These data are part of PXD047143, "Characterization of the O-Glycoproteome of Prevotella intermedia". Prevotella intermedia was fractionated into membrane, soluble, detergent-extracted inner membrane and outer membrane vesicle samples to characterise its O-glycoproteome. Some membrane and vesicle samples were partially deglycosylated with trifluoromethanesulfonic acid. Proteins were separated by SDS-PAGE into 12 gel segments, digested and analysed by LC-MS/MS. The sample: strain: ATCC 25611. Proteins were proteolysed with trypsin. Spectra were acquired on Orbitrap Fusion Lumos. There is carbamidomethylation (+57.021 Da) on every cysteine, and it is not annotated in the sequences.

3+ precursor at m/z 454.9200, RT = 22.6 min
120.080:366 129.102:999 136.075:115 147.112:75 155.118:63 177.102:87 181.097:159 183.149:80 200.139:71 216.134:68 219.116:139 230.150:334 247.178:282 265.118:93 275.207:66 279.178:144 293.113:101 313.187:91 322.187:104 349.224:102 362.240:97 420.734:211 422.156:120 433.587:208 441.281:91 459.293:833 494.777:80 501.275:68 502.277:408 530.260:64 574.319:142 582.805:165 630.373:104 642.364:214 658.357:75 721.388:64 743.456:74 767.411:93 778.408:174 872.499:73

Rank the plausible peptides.
1) M[Oxidation]VKPIGFDPSKK | 0.99

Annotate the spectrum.
| m/z | ion |
|---|---|
| 147.112 | y1 |
| 275.207 | y2 |
| 362.240 | y3 |
| 459.293 | y4 |
| 230.150 | y4++ |
| 574.319 | y5 |
| 721.388 | y6 |
| 778.408 | y7 |
| 494.777 | y9++ |
| 642.364 | b6 |
| 129.102 | y1-H2O |
| 441.281 | y4-H2O |
| 219.116 | a2 |
| 433.587 | parent-CH4SO+++ |
| 313.187 | int PSK |
| 530.260 | int PIGFD |
| 120.080 | imm F |